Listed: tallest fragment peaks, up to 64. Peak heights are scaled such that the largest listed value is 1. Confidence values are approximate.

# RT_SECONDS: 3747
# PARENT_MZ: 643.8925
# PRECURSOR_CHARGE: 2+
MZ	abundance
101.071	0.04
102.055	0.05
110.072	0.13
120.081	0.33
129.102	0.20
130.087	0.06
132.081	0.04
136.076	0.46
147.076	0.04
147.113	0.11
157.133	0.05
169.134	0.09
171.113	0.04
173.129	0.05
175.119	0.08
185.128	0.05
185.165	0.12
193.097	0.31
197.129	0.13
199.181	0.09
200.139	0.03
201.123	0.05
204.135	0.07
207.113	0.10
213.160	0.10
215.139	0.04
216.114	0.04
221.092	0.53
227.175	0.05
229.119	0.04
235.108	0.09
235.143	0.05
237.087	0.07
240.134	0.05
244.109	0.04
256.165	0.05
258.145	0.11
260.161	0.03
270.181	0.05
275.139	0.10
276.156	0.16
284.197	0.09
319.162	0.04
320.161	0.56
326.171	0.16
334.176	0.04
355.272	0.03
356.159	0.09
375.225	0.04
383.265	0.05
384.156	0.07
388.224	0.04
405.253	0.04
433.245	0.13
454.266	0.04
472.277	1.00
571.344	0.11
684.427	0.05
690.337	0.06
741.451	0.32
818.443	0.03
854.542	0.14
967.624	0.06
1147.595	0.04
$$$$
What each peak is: y1 +K at 147.113 | y2 +E at 276.156 | y3 +V at 375.225 | y4 +P at 472.277 | y5 +V at 571.344 | y6 +L at 684.427 | y7 +G at 741.451 | y8 +I at 854.542 | y9 +L at 967.624 | b2 +GY at 221.092 | b3 +V at 320.161 | b4 +L at 433.245 | y1-H2O at 129.102 | y1-NH3 at 130.087 | y2-H2O at 258.145 | y4-H2O at 454.266 | a2 at 193.097 | a4 at 405.253 | internal VP-CO at 169.134 | internal IG at 171.113 | internal VL-CO at 185.165 | internal VP at 197.129 | internal LI-CO at 199.181 | internal VE-CO at 201.123 | internal VL at 213.160 | internal LI at 227.175 | internal VE at 229.119 | internal GLV at 270.181 | internal LIG at 284.197 | internal PVE at 326.171 | internal VLIG at 383.265 | Imm-E at 102.055 | Imm-Y at 136.076
Interpretation: GYVLIGLVPVEK
Confidence: confident
Chemical formula: C62H103N13O16
Monoisotopic mass: 1285.7646 Da
Matched intensity: 73%

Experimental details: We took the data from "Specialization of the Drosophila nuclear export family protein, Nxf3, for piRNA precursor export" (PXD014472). The sample derives from Drosophila melanogaster. Experimental condition: strain: w1118; material: ovary; genotype: wild type (control); time: 3-5 days old; treatment: Nxf3 immunoprecipitation; extract: anti-Nxf3 immunoprecipitate, on-bead trypsin digest. The proteins were cleaved with trypsin. For these measurements the instrument was Q Exactive HF and fragmentation was done by HCD.